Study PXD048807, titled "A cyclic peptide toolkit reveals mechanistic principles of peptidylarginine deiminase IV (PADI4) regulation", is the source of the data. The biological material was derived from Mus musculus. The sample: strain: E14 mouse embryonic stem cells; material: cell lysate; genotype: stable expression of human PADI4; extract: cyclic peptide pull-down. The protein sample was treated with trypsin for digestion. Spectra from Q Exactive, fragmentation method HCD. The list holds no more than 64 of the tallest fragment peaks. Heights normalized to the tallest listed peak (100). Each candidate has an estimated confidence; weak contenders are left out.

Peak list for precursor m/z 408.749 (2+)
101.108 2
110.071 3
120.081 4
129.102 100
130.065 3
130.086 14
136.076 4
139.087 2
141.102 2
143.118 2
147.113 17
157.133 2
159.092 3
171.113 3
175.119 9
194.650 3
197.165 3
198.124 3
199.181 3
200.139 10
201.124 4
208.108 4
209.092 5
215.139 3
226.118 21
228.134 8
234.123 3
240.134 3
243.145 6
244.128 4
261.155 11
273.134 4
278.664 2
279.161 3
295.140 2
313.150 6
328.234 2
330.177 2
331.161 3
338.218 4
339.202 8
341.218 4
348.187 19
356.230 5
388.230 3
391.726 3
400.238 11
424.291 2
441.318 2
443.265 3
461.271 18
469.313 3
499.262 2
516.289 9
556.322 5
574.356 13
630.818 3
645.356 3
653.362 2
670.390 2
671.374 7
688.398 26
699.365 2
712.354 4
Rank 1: KNISLNK
Estimated confidence: weak
Close rivals: KINSLNK - very weak
The peaks leave doubt about the order of one residue pair.
Neutral mass: 815.483 Da
Assignments, assuming the first:
- 147.11: y1
- 261.16: y2
- 461.27: y4
- 574.36: y5
- 688.40: y6
- 243.15: b2
- 356.23: b3
- 443.27: b4
- 670.39: b6
- 129.10: y1-H2O
- 130.09: y1-NH3
- 244.13: y2-NH3
- 671.37: y6-NH3
- 226.12: b2-NH3
- 338.22: b3-H2O
- 339.20: b3-NH3
- 653.36: b6-NH3
- 101.11: a1
- 328.23: a3
- 400.24: precursor-NH3++